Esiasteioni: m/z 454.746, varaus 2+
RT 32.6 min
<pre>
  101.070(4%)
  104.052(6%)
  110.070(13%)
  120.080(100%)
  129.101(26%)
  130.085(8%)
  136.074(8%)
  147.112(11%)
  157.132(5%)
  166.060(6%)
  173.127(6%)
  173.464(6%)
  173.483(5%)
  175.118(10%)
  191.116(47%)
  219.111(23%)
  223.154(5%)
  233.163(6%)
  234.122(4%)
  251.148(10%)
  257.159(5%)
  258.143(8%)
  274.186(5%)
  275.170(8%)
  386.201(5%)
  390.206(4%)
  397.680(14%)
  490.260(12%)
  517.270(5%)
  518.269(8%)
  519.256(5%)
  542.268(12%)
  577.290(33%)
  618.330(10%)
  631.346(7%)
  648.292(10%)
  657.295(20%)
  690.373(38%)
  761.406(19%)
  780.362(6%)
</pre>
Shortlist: {"FALSSQQK": "99%"}
PTMs: none
Molecular formula: C40H65N11O13
Calculated monoisotopic mass: 907.4763 Da
Matched intensity: 64%
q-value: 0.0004
From protein: 3-ketoacyl-peroxisomal (ROHU_028456, A0A498LP08)
Taxon: Labeo rohita
Neutral mass: 907.477 Da
Ion assignments: 147.112 (y1); 275.170 (y2); 490.260 (y4); 577.290 (y5); 690.373 (y6); 761.406 (y7); 219.111 (b2); 129.101 (y1-H2O); 130.085 (y1-NH3); 257.159 (y2-H2O); 258.143 (y2-NH3); 386.201 (y3-NH3); 191.116 (a2); 101.070 (immonium Q); 120.080 (immonium F)

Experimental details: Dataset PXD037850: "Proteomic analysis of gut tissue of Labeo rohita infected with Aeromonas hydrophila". Source species: Labeo rohita. The sample: material: intestine tissue; treatment: vehicle (PBS injection); time: 48 hours post infection. The digesting enzyme was trypsin. Which instrument and fragmentation? Orbitrap Fusion and HCD.